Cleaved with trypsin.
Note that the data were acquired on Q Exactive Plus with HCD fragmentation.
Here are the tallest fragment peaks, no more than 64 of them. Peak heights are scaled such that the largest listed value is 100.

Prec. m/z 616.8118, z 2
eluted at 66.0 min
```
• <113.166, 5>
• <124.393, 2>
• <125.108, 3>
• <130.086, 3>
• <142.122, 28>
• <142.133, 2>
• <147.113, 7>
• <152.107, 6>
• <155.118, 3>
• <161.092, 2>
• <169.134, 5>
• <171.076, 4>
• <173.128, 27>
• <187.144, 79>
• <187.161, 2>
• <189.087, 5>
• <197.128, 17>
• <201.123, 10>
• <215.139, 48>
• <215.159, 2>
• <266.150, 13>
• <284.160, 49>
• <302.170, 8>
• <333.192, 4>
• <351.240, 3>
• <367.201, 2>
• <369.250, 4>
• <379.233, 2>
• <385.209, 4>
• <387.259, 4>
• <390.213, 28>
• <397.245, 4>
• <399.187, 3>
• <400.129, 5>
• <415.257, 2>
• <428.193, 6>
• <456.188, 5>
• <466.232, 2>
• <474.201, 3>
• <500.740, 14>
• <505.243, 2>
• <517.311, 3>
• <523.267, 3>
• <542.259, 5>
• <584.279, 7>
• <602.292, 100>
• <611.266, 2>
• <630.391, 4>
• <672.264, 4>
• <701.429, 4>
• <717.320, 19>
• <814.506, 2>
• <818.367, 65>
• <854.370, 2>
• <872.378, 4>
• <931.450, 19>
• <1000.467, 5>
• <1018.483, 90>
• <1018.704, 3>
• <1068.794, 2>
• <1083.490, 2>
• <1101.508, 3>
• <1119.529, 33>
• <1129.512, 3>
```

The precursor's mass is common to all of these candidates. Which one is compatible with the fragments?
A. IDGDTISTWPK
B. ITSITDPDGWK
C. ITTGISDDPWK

B, peptide ITSITDPDGWK.

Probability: 0.99
Fragment ions: {"y(5)": 602.29, "y(9)": 1018.48, "a(2)": 187.14, "y(7)": 818.37, "b(3)-H2O": 284.16, "b(2)": 215.14, "y(10)": 1119.53, "y(3)": 390.21, "int SI-CO": 173.13, "y(6)": 717.32, "y(8)": 931.45, "b(2)-H2O": 197.13, "y(9)-H2O++": 500.74, "int SI": 201.12, "b(3)": 302.17, "y(5)-H2O": 584.28, "y(1)": 147.11, "y(9)-H2O": 1000.47, "int TS": 189.09, "int PDGW": 456.19, "b(4)-H2O": 397.25, "y(2)": 333.19, "int TS-H2O": 171.08, "a(4)": 387.26, "y(1)-NH3": 130.09, "y(4)": 505.24, "y(8)++": 466.23, "int TS-CO": 161.09, "b(4)": 415.26}